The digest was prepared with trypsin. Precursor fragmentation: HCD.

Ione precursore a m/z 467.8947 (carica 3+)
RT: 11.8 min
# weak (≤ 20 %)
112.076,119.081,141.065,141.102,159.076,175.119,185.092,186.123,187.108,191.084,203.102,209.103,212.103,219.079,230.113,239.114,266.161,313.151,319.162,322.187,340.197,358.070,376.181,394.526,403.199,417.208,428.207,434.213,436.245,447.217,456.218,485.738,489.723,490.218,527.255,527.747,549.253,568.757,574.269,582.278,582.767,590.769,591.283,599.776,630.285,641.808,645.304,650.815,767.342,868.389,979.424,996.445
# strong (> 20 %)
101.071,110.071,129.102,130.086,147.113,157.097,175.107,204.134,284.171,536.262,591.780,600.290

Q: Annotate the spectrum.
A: {"Q immonium": 101.07, "H immonium": 110.07, "y(1)-18": 129.10, "y(1)-17": 130.09, "y(1)": 147.11, "a(2)": 175.11, "b(2)-18": 185.09, "y(2)-18": 186.12, "y(2)-17": 187.11, "b(2)": 203.10, "y(2)": 204.13, "internal TQ-18": 212.10, "internal TQ": 230.11, "internal TH": 239.11, "b(3)-18": 313.15, "y(3)": 319.16, "y(4)": 376.18, "y(8)^2+": 417.21, "y(12)^3+": 434.21, "y(5)": 447.22, "y(9)^2+": 485.74, "y(10)-18^2+": 527.26, "y(10)-17^2+": 527.75, "y(10)^2+": 536.26, "b(11)-18^2+": 590.77, "y(11)-18^2+": 591.28, "y(11)-17^2+": 591.78, "b(11)^2+": 599.78, "y(11)^2+": 600.29, "y(12)-18^2+": 641.81, "y(12)^2+": 650.82}

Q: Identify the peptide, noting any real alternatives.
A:
1. TTQTHRETAGDGK, 0.99